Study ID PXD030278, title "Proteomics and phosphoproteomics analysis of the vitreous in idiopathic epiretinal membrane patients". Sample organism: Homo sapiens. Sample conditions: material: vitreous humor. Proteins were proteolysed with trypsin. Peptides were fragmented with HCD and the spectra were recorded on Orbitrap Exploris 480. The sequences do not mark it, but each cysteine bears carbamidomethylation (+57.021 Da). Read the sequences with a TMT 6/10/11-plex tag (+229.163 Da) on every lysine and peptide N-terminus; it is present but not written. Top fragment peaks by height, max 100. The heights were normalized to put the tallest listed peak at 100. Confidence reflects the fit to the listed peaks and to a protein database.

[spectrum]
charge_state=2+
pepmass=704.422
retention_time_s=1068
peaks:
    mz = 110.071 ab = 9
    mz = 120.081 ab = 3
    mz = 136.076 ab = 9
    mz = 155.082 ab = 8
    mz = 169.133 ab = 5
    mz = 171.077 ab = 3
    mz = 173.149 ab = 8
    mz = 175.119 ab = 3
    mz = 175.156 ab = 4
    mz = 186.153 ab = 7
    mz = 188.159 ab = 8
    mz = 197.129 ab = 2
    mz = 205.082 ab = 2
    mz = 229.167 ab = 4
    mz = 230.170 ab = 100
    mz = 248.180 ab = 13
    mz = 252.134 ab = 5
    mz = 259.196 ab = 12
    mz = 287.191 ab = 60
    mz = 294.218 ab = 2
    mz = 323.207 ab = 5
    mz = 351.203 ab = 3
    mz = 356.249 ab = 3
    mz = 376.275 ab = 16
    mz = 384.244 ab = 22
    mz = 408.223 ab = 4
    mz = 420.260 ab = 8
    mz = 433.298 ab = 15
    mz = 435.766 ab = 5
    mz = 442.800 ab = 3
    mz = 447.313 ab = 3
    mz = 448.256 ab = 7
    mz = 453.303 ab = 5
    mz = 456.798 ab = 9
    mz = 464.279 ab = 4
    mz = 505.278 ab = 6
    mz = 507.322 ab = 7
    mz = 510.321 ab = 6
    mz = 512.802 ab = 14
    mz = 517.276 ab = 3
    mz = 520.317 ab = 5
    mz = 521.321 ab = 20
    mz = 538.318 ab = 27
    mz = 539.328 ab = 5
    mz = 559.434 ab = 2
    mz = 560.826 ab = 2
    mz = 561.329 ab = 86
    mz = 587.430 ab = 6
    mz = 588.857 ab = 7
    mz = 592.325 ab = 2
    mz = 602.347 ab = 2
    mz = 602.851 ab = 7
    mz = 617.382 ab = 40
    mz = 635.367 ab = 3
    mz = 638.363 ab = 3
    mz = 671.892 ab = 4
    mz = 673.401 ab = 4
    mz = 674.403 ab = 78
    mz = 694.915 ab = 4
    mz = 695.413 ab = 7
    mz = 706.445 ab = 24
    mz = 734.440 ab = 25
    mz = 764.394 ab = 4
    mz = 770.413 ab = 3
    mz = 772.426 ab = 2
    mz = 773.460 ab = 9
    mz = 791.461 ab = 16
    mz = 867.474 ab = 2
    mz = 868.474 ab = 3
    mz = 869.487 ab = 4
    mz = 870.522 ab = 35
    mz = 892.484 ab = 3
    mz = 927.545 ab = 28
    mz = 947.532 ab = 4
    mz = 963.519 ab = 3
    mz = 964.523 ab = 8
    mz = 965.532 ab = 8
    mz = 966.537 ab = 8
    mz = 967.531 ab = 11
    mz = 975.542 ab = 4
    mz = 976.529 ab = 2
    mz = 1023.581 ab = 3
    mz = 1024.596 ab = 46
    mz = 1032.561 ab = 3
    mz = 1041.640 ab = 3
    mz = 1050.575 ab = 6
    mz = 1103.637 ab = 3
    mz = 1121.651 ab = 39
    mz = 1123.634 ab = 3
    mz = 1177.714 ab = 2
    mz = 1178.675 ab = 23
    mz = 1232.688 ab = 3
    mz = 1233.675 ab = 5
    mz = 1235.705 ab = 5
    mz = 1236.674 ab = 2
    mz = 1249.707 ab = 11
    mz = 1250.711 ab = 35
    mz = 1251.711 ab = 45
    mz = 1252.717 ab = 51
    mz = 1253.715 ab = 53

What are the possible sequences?
GPPGPVGPSGK (prob. 99%)

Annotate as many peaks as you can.
155.082 → int(PG)
169.133 → int(PV-CO)
197.129 → int(PV)
230.170 → whole tag
252.134 → int(PPG)
259.196 → a1
287.191 → b1
351.203 → int(PGPV)
356.249 → a2
376.275 → y1
384.244 → b2
408.223 → int(PGPVG)
433.298 → y2
435.766 → y7++
448.256 → int(PPGPV)
453.303 → a3
464.279 → y8++
505.278 → int(PPGPVG)
510.321 → a4
512.802 → y9++
538.318 → b4
561.329 → y10++
617.382 → y4
635.367 → b5
674.403 → y5
695.413 → parent-H2O++
706.445 → a6
734.440 → b6
791.461 → b7
870.522 → y7
927.545 → y8
975.542 → b9
1024.596 → y9
1032.561 → b10
1103.637 → y10-H2O
1121.651 → y10

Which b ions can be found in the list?
b1, b2, b4, b5, b6, b7, b9 and b10.

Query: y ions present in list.
y1, y2, y4, y5, y7, y8, y9 and y10.

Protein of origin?
Collagen alpha-1(II) chain (COL2A1, P02458), residues 1164 to 1174; it is shared, with other genes numbering 1.

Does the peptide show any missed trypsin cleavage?
Missed sites: 0.